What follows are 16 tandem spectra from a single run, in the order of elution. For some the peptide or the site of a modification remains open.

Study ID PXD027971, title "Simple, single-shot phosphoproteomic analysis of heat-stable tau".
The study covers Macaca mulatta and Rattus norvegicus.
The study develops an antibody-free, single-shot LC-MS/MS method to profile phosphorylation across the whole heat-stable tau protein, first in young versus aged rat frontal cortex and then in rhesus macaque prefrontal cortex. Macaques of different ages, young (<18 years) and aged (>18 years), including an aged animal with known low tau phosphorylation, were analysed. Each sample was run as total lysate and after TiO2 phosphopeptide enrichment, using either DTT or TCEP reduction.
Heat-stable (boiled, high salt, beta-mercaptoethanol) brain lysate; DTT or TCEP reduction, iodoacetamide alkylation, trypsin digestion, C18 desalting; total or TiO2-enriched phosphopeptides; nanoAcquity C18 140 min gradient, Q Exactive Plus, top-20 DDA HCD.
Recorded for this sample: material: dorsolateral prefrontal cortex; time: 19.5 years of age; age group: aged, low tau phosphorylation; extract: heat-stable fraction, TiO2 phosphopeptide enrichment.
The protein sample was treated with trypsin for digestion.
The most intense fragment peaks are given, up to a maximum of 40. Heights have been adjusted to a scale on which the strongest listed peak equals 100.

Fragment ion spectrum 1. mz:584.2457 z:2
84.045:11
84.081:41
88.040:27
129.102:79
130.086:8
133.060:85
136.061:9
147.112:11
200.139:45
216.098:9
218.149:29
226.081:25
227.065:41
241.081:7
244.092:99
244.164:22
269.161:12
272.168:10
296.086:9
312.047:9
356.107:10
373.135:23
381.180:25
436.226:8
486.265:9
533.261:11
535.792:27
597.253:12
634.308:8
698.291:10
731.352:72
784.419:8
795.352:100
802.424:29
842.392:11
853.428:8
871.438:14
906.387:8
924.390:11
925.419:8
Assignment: DQEPTTDM(ox)SK
Posterior probability: 0.99
Cleavages seen: 5 of 9
Peak annotations: 84.045 = imm(E-H2O), 84.081 = imm(K-NH3), 88.040 = a1, 129.102 = y1-H2O, 130.086 = y1-NH3, 147.112 = y1, 216.098 = a2, 226.081 = b2-H2O, 227.065 = b2-NH3, 244.092 = b2, 356.107 = b3-NH3, 373.135 = b3, 381.180 = y3, 597.253 = y5, 731.352 = y7-CH4SO, 795.352 = y7, 906.387 = y8-H2O, 924.390 = y8

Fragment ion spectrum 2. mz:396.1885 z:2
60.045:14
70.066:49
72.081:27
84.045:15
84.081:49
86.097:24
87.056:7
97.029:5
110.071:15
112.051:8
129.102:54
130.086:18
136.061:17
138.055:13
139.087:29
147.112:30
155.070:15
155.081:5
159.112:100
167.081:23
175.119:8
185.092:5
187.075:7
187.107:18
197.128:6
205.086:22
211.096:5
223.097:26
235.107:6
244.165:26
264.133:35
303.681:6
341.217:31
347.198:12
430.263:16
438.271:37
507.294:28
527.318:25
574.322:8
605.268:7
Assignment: SVS(ph)PPPK
Posterior probability: 0.99
Cleavages seen: 5 of 6
Peak annotations: 60.045 = a1, 70.066 = imm(P), 72.081 = imm(V), 84.081 = imm(K-NH3), 129.102 = y1-H2O, 130.086 = y1-NH3, 147.112 = y1, 159.112 = a2, 187.107 = b2, 244.165 = y2, 303.681 = y6-H3PO4 2+, 341.217 = y3, 347.198 = parent-H3PO4 2+, 438.271 = y4, 507.294 = y5-H3PO4, 605.268 = y5

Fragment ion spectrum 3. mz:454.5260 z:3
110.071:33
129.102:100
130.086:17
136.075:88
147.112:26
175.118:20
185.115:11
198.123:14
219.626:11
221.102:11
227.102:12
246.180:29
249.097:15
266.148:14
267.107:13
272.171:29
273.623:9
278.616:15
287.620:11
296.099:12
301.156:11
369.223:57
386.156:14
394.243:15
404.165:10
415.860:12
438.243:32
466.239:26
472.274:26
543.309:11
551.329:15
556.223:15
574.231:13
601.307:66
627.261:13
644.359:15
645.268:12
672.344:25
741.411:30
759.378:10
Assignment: EHHTSAYS(ph)PPR
Posterior probability: 0.99
Cleavages seen: 5 of 10
Peak annotations: 110.071 = imm(H), 136.075 = imm(Y), 175.118 = y1, 185.115 = y3 2+, 219.626 = y4-H3PO4 2+, 249.097 = b2-H2O, 267.107 = b2, 272.171 = y2, 287.620 = b5-H2O 2+, 301.156 = y5-H3PO4 2+, 369.223 = y3, 386.156 = b3-H2O, 404.165 = b3, 438.243 = y4-H3PO4, 574.231 = b5-H2O, 601.307 = y5-H3PO4, 645.268 = b6-H2O, 672.344 = y6-H3PO4, 759.378 = y7-H3PO4

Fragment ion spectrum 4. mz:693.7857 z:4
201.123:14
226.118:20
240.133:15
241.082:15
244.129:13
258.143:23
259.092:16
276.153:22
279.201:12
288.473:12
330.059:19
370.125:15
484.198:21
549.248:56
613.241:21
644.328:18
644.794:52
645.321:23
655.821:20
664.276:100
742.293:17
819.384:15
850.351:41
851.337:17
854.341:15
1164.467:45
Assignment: EDKEEEEGENYQKGEQGEDGSEEK
Posterior probability: 0.60
Peak annotations: 241.082 = internal EE-H2O, 244.129 = internal DK, 258.143 = y2-H2O, 259.092 = internal EE, 276.153 = y2, 484.198 = b4-H2O, 549.248 = y5, 613.241 = b5-H2O, 664.276 = y6, 742.293 = b6-H2O, 850.351 = y8, 1164.467 = y11

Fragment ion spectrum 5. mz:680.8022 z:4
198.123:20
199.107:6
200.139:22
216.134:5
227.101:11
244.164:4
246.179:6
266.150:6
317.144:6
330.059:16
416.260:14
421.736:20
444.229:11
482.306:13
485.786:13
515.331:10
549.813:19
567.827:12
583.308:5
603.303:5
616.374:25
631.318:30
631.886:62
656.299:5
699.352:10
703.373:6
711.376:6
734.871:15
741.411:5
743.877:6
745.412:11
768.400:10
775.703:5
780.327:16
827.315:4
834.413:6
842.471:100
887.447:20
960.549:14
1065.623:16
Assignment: KAPS(ph)ASDSDSKADS(ph)DGAKPETVAVAR
Posterior probability: 0.20
Could also be: KAPSASDS(ph)DSKADS(ph)DGAKPETVAVAR 0.20; KAPSAS(ph)DSDSKADS(ph)DGAKPETVAVAR 0.20; KAPSASDSDS(ph)KADS(ph)DGAKPETVAVAR 0.15
Peak annotations (best match): 198.123 = internal SK-H2O, 199.107 = internal PE-CO, 200.139 = b2, 216.134 = internal SK, 227.101 = internal PE, 416.260 = y4, 421.736 = y8 2+, 485.786 = y9 2+, 515.331 = y5, 549.813 = y11 2+, 616.374 = y6, 656.299 = parent-H3PO4 4+, 699.352 = y14-H3PO4 2+, 734.871 = y15-H3PO4 2+, 745.412 = y7, 842.471 = y8

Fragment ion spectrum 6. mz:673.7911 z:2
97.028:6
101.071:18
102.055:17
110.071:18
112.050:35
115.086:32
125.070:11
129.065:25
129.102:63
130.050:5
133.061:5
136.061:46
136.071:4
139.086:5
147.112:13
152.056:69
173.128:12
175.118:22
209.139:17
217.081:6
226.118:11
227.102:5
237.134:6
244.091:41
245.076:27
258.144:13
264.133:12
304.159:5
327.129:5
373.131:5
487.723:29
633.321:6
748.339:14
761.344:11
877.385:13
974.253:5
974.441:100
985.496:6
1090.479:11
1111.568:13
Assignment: GADEPEDSELER
Posterior probability: 0.99
Cleavages seen: 8 of 11
Peak annotations: 101.071 = a2, 102.055 = imm(E), 129.065 = b2, 175.118 = y1, 244.091 = b3, 304.159 = y2, 373.131 = b4, 487.723 = y8 2+, 633.321 = y5, 748.339 = y6, 877.385 = y7, 974.441 = y8

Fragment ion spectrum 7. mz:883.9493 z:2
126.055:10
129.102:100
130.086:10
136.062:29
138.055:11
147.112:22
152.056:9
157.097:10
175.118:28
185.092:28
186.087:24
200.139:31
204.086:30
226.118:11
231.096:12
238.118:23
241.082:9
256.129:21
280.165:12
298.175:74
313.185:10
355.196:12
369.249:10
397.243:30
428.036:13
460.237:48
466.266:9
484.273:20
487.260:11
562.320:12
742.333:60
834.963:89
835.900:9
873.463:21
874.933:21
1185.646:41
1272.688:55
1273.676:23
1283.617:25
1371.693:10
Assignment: SPLVSPSKS(ph)LEEGTKK
Posterior probability: 0.85
Cleavages seen: 6 of 15
Peak annotations: 129.102 = y1-H2O, 130.086 = y1-NH3, 147.112 = y1, 157.097 = a2, 185.092 = b2, 280.165 = b3-H2O, 298.175 = b3, 313.185 = internal PSK, 369.249 = a4, 397.243 = b4, 466.266 = b5-H2O, 484.273 = b5, 562.320 = y5, 834.963 = parent-H3PO4 2+, 873.463 = y8-H3PO4, 874.933 = parent-H2O 2+, 1185.646 = y11-H3PO4, 1283.617 = y11

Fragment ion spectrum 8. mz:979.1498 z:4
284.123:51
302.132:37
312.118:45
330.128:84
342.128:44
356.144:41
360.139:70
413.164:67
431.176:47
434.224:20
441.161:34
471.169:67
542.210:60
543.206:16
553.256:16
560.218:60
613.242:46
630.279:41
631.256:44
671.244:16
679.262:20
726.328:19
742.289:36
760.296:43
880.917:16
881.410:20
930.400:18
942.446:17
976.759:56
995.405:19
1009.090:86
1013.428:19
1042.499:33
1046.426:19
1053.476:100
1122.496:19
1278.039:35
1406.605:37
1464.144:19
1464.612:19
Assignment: AETEEAEEPEEDGEEHIC(cam)VSASKHS(ph)PTEYEESAK
Posterior probability: 0.90
Cleavages seen: 13 of 33
Peak annotations: 284.123 = b3-H2O, 302.132 = b3, 312.118 = internal EEA-H2O, 330.128 = internal EEA, 342.128 = internal ETE-H2O, 356.144 = internal EEP, 360.139 = internal ETE, 413.164 = b4-H2O, 431.176 = b4, 434.224 = y4, 471.169 = internal PEED, 542.210 = b5-H2O, 560.218 = b5, 613.242 = b6-H2O, 630.279 = y11-H3PO4 2+, 631.256 = b6, 679.262 = y11 2+, 726.328 = y6, 742.289 = b7-H2O, 760.296 = b7, 995.405 = y17 2+, 1009.090 = y26 3+, 1053.476 = y9, 1122.496 = y10-H3PO4, 1278.039 = y22 2+, 1464.144 = y26-H3PO4 2+, 1464.612 = y25 2+

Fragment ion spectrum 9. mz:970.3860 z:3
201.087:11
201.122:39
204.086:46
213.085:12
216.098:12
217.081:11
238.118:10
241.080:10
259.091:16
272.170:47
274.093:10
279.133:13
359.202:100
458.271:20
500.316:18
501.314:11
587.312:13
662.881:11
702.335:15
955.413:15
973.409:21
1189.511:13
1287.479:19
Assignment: SISQSSTDSYSSAASYTDS(ph)SDDEVSPR
Posterior probability: 0.45
Could also be: SISQSSTDSYSSAASYTDSS(ph)DDEVSPR 0.40
Peak annotations (best match): 201.122 = b2, 216.098 = internal SQ, 217.081 = internal TD, 272.170 = y2, 359.202 = y3, 458.271 = y4, 587.312 = y5, 702.335 = y6, 973.409 = y9-H3PO4

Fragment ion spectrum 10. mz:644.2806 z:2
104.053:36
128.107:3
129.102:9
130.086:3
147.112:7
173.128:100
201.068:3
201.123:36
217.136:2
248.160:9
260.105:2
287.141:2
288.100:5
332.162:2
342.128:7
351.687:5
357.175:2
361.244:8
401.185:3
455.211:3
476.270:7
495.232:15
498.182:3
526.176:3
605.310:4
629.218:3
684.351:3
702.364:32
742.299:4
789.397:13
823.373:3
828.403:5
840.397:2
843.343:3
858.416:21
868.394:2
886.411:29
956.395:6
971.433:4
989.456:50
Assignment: SLMS(ph)SPEDLTK
Posterior probability: 0.99
Cleavages seen: 9 of 10
Peak annotations: 104.053 = imm(M), 129.102 = y1-H2O, 130.086 = y1-NH3, 147.112 = y1, 173.128 = a2, 201.123 = b2, 248.160 = y2, 332.162 = b3, 342.128 = internal PED, 351.687 = y6 2+, 361.244 = y3, 401.185 = b4-H3PO4, 455.211 = internal PEDL, 476.270 = y4, 495.232 = y9-H3PO4 2+, 605.310 = y5, 684.351 = y6-H2O, 702.364 = y6, 789.397 = y7, 858.416 = y8-H3PO4, 956.395 = y8, 989.456 = y9-H3PO4

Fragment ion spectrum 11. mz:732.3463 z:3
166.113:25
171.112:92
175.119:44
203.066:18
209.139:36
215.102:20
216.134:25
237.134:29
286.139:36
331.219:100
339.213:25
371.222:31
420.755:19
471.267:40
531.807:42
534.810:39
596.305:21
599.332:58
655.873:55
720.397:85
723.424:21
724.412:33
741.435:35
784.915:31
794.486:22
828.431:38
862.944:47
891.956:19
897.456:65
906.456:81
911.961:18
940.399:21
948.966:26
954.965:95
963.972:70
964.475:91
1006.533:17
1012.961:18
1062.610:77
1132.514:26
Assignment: AVDSS(ph)SEEIEVEVPVVDRR
Posterior probability: 0.90
Cleavages seen: 12 of 18
Peak annotations: 166.113 = y2 2+, 171.112 = b2, 175.119 = y1, 203.066 = internal DS, 215.102 = internal VD, 286.139 = b3, 331.219 = y2, 371.222 = y6 2+, 420.755 = y7 2+, 534.810 = y9 2+, 599.332 = y10 2+, 655.873 = y11 2+, 720.397 = y12 2+, 723.424 = y6-H2O, 724.412 = y6-NH3, 741.435 = y6, 784.915 = y13 2+, 828.431 = y14 2+, 862.944 = y15-H3PO4 2+, 906.456 = y16-H3PO4 2+, 963.972 = y17-H3PO4 2+, 964.475 = y17-H3PO4 2+ 13C, 1012.961 = y17 2+

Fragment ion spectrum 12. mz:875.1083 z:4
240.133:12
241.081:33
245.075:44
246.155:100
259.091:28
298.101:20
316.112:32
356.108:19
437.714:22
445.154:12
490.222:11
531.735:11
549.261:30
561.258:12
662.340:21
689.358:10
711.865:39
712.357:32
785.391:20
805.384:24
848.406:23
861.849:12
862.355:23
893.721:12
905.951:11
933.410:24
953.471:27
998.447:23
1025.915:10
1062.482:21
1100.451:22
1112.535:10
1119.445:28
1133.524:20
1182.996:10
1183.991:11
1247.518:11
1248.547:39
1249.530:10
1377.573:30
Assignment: AEEDMDEAIEKGEAEQSEEEADEEDKAEDAR
Posterior probability: 0.90
Cleavages seen: 13 of 30
Peak annotations: 246.155 = y2, 298.101 = internal DEA-H2O, 316.112 = internal DEA, 445.154 = b4, 490.222 = y4, 531.735 = y9 2+, 561.258 = y5, 689.358 = y6, 861.849 = y15 2+, 862.355 = y15 2+ 13C, 933.410 = y8, 1025.915 = y18 2+, 1062.482 = y9, 1182.996 = y21 2+, 1247.518 = y22 2+, 1248.547 = y11, 1377.573 = y12

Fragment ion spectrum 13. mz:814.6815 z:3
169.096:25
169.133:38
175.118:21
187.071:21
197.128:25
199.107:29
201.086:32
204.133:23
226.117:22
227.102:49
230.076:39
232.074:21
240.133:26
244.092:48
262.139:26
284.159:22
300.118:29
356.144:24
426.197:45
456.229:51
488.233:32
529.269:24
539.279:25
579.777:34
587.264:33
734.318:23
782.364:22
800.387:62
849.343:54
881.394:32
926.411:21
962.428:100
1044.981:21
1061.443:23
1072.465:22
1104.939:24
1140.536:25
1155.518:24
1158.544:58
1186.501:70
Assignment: DS(ph)FDDRGPSLNPVLDYDHGSR
Posterior probability: 0.60
Could also be: DSFDDRGPS(ph)LNPVLDYDHGSR 0.30
Peak annotations (best match): 175.118 = y1, 456.229 = y4, 579.777 = y10 2+, 734.318 = y6, 849.343 = y7, 962.428 = y8, 1072.465 = b10-H3PO4, 1140.536 = y10-H2O, 1158.544 = y10, 1186.501 = b11-H3PO4

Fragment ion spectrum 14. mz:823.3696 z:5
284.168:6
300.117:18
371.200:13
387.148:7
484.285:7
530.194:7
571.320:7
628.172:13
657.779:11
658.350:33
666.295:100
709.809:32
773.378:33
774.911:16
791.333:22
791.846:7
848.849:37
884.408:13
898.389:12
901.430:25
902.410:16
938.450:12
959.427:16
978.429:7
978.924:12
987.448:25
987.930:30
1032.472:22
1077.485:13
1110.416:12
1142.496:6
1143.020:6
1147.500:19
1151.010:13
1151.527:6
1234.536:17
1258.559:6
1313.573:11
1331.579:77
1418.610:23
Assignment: QS(ph)PDHPTVGAGVLHITENGPTEVDYSPSDMQDSSLSHK
Posterior probability: 0.85
Cleavages seen: 15 of 37
Peak annotations: 284.168 = y2, 300.117 = internal PSD, 371.200 = y3, 387.148 = internal SPSD, 484.285 = y4, 571.320 = y5, 628.172 = b5-NH3, 657.779 = y12-NH3 2+, 658.350 = y6, 666.295 = y12 2+, 709.809 = y13 2+, 773.378 = y7, 791.333 = y14 2+, 848.849 = y15 2+, 884.408 = y8-NH3, 898.389 = y16 2+, 901.430 = y8, 987.448 = b19-NH3 2+, 1032.472 = y9, 1110.416 = b11-NH3, 1147.500 = y10, 1151.010 = b22-NH3 2+, 1234.536 = y11, 1313.573 = y12-H2O, 1331.579 = y12, 1418.610 = y13

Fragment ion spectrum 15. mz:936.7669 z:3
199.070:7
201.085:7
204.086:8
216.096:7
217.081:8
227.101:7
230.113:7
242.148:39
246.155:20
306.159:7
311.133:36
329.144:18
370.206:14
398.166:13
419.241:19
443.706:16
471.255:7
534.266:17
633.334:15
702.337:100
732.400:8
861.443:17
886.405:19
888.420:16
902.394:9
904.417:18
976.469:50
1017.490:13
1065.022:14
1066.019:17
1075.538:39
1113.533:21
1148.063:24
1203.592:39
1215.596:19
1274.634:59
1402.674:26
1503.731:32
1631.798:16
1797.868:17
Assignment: EAQSPS(ph)PPHPISM(ox)GPPTLWPETEAR
Posterior probability: 0.55
Could also be: EAQS(ph)PSPPHPISMGPPTLW(ox)PETEAR 0.25; EAQS(ph)PSPPHPISM(ox)GPPTLWPETEAR 0.05
Peak annotations (best match): 201.085 = b2, 230.113 = y4-NH3 2+, 246.155 = y2, 311.133 = b3-H2O, 329.144 = b3, 398.166 = b4-H2O, 702.337 = y6, 888.420 = y7, 1065.022 = y19 2+, 1148.063 = y21-H3PO4 2+, 1797.868 = y16

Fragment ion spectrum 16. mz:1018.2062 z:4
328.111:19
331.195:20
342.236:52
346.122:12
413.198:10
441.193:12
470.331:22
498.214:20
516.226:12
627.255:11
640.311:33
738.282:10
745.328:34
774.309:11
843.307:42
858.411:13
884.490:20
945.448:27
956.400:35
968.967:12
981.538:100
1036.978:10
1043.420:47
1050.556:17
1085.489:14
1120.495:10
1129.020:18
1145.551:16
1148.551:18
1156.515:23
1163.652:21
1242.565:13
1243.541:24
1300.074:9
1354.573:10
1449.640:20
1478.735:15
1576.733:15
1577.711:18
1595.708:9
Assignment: SPC(cam)GLTEQYLHTDRWPEVSPEDTQSLSLSEES(ph)PSK
Posterior probability: 0.85
Cleavages seen: 11 of 34
Peak annotations: 328.111 = internal EDT-H2O, 331.195 = y3, 346.122 = internal EDT, 738.282 = y6-H2O, 745.328 = b7, 843.307 = y7, 858.411 = y8-H3PO4, 945.448 = y9-H3PO4, 956.400 = y8, 1043.420 = y9, 1085.489 = b18 2+, 1120.495 = b19-NH3 2+, 1129.020 = b19 2+, 1145.551 = y11-H3PO4, 1148.551 = b30 3+, 1156.515 = y10, 1242.565 = y32 3+, 1243.541 = y11, 1354.573 = y12-NH3